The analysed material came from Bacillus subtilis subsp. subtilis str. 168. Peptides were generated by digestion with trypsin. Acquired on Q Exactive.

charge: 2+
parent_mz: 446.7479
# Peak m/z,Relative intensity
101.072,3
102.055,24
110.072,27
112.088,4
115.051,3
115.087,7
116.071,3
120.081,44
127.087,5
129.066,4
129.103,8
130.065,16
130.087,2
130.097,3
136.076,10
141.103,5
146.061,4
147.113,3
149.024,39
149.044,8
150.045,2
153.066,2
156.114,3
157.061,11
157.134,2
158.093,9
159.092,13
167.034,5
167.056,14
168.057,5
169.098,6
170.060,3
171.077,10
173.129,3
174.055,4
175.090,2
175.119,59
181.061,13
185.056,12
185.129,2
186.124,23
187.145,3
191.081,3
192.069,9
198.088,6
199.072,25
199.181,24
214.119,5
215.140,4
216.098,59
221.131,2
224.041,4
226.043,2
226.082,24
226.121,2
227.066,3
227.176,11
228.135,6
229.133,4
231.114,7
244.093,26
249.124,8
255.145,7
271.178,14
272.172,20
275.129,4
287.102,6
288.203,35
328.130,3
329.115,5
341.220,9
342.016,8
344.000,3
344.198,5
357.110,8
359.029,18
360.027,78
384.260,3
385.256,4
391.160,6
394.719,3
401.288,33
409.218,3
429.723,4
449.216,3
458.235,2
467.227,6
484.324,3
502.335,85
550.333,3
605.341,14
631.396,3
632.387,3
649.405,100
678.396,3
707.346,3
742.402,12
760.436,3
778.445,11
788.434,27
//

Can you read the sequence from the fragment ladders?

The precursor ion at m/z 446.7479 carries charge 2+, so its neutral mass is 891.481 Da.

The y-ion series, read from the C-terminus, with a start of 19.018 (water plus a proton):
y1 175.119: +156.101 = R
y2 288.203: +113.084 = L/I
y3 401.288: +113.085 = L/I
y4 502.335: +101.047 = T
y5 649.405: +147.070 = F
y6 778.445: +129.040 = E
Going from the last y ion to the whole peptide (MH+): 114.04 = N

Reading the b ions from the N-terminus, with a proton (1.007) as the start:
b2 244.093: +243.086 = a gap, perhaps D + Q, or E + N, or G + W
b3 391.160: +147.067 = F

With a calculated mass of 891.481 Da, NEFTILR is the matched peptide. The masses do not tell L from I, so that choice is not read from the ladders.

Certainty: 99%
Labelled peaks: 102.055 = E immonium, 112.088 = R-17 immonium, 120.081 = F immonium, 158.093 = y1-17, 175.119 = y1, 187.145 = internal TI-28, 199.181 = internal IL-28, 215.140 = internal TI, 216.098 = a2, 221.131 = internal FT-28, 226.082 = b2-18, 227.066 = b2-17, 227.176 = internal IL, 231.114 = internal FT-18, 244.093 = b2, 249.124 = internal FT, 271.178 = y2-17, 288.203 = y2, 384.260 = y3-17, 391.160 = b3, 401.288 = y3, 484.324 = y4-18, 502.335 = y4, 631.396 = y5-18, 649.405 = y5, 760.436 = y6-18, 778.445 = y6